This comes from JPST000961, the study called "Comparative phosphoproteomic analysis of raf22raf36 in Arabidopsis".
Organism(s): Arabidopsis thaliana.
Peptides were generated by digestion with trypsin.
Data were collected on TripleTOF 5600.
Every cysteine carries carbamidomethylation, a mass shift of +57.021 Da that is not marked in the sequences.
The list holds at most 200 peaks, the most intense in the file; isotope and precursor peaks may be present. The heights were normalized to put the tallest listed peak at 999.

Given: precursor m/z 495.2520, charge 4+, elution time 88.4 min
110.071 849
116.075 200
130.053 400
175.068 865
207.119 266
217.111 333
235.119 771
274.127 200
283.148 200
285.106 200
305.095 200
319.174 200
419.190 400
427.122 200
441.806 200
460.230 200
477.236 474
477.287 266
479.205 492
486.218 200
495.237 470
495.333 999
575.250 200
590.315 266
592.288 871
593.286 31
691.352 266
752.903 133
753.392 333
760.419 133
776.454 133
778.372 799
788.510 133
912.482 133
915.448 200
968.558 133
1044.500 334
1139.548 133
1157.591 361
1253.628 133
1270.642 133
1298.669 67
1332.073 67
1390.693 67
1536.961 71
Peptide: DSTGIPHILEHSVLCGSR
Match probability: 0.90
Precursor mass error: +2.6 ppm; Intensity explained: 44%; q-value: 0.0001; Measured neutral mass: 1976.979 Da; Order not shown by the fragments: D1-I5, P6-H7, H11-S12, G16-R18
Peak identities: 319.174 y3; 479.205 y4; 592.288 y5; 691.352 y6; 915.448 y8; 1044.500 y9; 1157.591 y10; 1270.642 y11; 752.903 y13++; 575.250 y5-NH3; 1139.548 y10-H2O; 1253.628 y11-NH3; 1390.693 y12-NH3; 175.068 a2; 235.119 internal-PH; 110.071 imm(H); 593.286 y5 13C